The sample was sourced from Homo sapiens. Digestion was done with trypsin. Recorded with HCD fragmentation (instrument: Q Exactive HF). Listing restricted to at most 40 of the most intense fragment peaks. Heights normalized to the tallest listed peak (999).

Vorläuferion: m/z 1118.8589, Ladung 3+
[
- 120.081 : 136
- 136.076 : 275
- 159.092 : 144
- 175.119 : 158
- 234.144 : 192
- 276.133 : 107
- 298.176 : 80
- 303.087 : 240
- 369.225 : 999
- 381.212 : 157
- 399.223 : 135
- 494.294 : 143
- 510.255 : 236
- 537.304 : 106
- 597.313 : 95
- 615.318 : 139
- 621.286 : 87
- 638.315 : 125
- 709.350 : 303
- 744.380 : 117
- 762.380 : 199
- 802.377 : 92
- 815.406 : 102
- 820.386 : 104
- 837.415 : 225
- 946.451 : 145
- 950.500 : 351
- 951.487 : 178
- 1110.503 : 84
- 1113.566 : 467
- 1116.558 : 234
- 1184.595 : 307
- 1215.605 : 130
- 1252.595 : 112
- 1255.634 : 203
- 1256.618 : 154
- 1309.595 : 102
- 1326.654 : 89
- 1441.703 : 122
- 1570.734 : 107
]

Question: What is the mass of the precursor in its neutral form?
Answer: 3353.555 Da, which is the difference m/z − 1.00728 multiplied by 3.

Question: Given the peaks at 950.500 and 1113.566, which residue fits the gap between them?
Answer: Gap: 163.066 | Match: tyrosine (Y) | Residue mass: 163.063

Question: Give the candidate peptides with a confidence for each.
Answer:
1. SPLTICFPEYTGPNTYEDAAAYIQAQFESK (confidence 0.99)

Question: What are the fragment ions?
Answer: imm. F at 120.081, imm. Y at 136.076, y2 at 234.144, internal QF at 276.133, b3 at 298.176, b4-H2O at 381.212, b4 at 399.223, b5-H2O at 494.294, y4 at 510.255, b6-H2O at 597.313, b6 at 615.318, y5-NH3 at 621.286, y5 at 638.315, y6 at 709.350, b7-H2O at 744.380, b7 at 762.380, y7-NH3 at 820.386, y7 at 837.415, y8 at 950.500, y9 at 1113.566, y10 at 1184.595, b11 at 1252.595, y11 at 1255.634, b12 at 1309.595, y12 at 1326.654, y13 at 1441.703, y14 at 1570.734

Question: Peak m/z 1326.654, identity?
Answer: The signal at m/z 1326.654 is annotated y12: the last 12 residues (AAAYIQAQFESK), charge 1+.

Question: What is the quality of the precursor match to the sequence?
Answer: Expected m/z 1118.8552; deviation +3.3 ppm.